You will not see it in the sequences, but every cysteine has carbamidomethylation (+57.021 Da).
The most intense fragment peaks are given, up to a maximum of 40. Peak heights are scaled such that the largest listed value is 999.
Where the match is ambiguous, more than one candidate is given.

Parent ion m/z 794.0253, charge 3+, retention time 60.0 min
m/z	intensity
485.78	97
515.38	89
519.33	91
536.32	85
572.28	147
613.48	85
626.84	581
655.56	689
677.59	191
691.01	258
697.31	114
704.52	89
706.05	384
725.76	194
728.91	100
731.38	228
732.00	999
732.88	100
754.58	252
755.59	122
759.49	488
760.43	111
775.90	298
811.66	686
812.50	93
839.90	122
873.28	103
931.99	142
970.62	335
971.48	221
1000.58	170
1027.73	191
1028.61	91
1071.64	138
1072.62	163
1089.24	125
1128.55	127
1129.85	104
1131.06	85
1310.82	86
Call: GESGNKGEP[Oxidation]GAAGPQGPP[Oxidation]GPSGEEGK
Conf.: very low, 35%
Other possibilities: n/a
Explained peaks: 519.33 [y(5)]; 536.32 [b(12)^2]; 613.48 [b(14)^2 or b(7)-17]; 626.84 [y(13)^2]; 655.56 [y(14)^2]; 677.59 [b(15)^2]; 691.01 [y(15)^2]; 706.05 [b(16)^2]; 754.58 [b(17)^2]; 759.49 [b(8)]; 811.66 [y(18)^2]; 970.62 [y(10)]; 971.48 [y(10)+i]; 1000.58 [b(11)]; 1027.73 [y(11)]; 1028.61 [y(11)+i]; 1071.64 [b(12)]; 1089.24 [b(24)^2]; 1128.55 [b(13)]

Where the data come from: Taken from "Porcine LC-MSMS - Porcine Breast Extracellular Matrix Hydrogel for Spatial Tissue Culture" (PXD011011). The specimen is from Sus scrofa domesticus. Recorded for this sample: material: decellularized breast fatty tissue extracellular matrix. Proteins were subjected to digestion with trypsin. Acquisition instrument: LTQ Orbitrap Elite. Fragment m/z values are accurate only to about 0.5.